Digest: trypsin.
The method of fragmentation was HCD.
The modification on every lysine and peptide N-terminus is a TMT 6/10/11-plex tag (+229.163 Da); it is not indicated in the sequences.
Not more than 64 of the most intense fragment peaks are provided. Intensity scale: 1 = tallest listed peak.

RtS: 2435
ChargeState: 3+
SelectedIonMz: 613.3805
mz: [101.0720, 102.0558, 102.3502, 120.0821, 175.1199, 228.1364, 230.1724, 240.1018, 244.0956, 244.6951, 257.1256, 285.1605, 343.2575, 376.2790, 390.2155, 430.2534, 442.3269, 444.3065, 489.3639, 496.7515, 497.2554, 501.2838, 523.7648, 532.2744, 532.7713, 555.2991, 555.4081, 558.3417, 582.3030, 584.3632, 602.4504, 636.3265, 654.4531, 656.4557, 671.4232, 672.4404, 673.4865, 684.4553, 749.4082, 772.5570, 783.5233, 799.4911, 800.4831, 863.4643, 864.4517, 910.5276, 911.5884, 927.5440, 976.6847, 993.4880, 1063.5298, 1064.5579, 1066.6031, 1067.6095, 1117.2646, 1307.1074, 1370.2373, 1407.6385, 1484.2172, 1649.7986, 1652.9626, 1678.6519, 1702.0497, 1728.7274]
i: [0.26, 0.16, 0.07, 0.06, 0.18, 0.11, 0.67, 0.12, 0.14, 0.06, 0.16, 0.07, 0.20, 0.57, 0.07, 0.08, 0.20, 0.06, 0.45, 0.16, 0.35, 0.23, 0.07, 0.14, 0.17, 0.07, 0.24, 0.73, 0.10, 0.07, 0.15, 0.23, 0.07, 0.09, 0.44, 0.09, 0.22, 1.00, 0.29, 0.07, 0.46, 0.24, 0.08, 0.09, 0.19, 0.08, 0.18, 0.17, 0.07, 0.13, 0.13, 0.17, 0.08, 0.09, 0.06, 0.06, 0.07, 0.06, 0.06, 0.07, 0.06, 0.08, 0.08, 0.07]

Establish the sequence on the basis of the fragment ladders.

With m/z 613.3805 and charge 3+, the precursor has a neutral mass of 1837.120 Da.

y series read C-terminus first; origin at water plus a proton (19.018):
y1 175.1199: +156.1021 = R
y? 558.3417: +383.2218 = residues left unassigned
y? 671.4232: +113.0815 = L/I
y? 799.4911: +128.0679 = Q
y? 927.5440: +128.0529 = Q
Gap from the last y ion to MH+: 910.58 = residues left unassigned

We read the b series from the N-terminus, starting from a proton (1.007):
b1 343.2575: +342.2502 = L/I with the terminal +229.16
b2 442.3269: +99.0694 = V
b3 555.4081: +113.0812 = L/I
b4 684.4553: +129.0472 = E
b5 783.5233: +99.0680 = V
b6 911.5884: +128.0651 = Q

These singly charged ions give only part of the sequence: LVLEVQQQL<gap 383.2218>R. Read L as L or I.

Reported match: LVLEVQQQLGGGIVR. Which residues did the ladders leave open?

The gap of 383.2218 is GGGIV, calculated 383.217.
Total: 1837.099 Da calculated, 1837.120 Da from the precursor.

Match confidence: 99%
Ions assigned:
ion	m/z
y1	175.1199
y6	558.3417
y7	671.4232
y8	799.4911
y9	927.5440
b1	343.2575
b2	442.3269
b3	555.4081
b4	684.4553
b5	783.5233
b6	911.5884
y9-NH3	910.5276
a4	656.4557
int(LGG)	228.1364
int(LGGG)	285.1605
Q immonium	101.0720
E immonium	102.0558
tag ion	230.1724
Probable second peptide in the scan: QYDINEAVALLK [z=3] - y1 376.2790, y2 489.3639, y3 602.4504, b3 636.3265, y4 673.4865, b4 749.4082, y5 772.5570, b7 1063.5298